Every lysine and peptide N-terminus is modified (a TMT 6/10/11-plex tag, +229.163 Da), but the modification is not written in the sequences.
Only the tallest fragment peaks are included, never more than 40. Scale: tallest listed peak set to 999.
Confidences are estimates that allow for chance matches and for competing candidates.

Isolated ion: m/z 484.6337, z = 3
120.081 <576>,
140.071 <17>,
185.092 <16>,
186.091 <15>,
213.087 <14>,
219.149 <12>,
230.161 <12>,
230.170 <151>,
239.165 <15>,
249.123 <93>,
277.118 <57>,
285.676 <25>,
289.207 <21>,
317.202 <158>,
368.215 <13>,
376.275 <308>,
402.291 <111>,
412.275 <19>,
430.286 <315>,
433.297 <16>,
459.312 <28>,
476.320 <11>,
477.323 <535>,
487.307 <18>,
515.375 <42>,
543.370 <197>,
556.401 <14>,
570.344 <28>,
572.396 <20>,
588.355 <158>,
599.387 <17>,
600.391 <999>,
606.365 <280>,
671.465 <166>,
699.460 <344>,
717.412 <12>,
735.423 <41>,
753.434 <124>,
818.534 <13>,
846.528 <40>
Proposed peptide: SIIGVFETK
Confidence: 99%
Modified residues: only the fixed ones
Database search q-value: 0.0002
Precursor neutral mass: 1450.879 Da
Order not shown by the fragments: none
Identified fragments:
120.081 <576> [imm(F)],
140.071 <17> [?],
185.092 <16> [?],
186.091 <15> [?],
213.087 <14> [?],
219.149 <12> [?],
230.161 <12> [y2-H2O²⁺],
230.170 <151> [whole tag],
239.165 <15> [y2²⁺],
249.123 <93> [int(FE-CO)],
277.118 <57> [int(FE)],
285.676 <25> [?],
289.207 <21> [a1],
317.202 <158> [b1],
368.215 <13> [y4-H2O²⁺],
376.275 <308> [y1],
402.291 <111> [a2],
412.275 <19> [b2-H2O],
430.286 <315> [b2],
433.297 <16> [?],
459.312 <28> [y2-H2O],
476.320 <11> [?],
477.323 <535> [y2],
487.307 <18> [?],
515.375 <42> [a3],
543.370 <197> [b3],
556.401 <14> [?],
570.344 <28> [?],
572.396 <20> [a4],
588.355 <158> [y3-H2O],
599.387 <17> [?],
600.391 <999> [b4],
606.365 <280> [y3],
671.465 <166> [a5],
699.460 <344> [b5],
717.412 <12> [?],
735.423 <41> [y4-H2O],
753.434 <124> [y4],
818.534 <13> [a6],
846.528 <40> [b6]

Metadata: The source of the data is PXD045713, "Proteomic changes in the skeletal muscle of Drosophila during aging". Species of origin: Drosophila melanogaster. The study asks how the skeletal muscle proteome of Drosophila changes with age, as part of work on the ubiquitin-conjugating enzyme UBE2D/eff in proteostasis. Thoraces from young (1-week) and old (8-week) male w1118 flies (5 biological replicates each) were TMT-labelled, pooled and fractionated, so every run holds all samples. Recorded for this sample: run type: fraction series; strain: w1118; material: thorax (skeletal muscle), male; mixed conditions: age 1 week and 8 weeks; fraction: 8. The peptides result from digestion with trypsin. Measured on Orbitrap Fusion (HCD).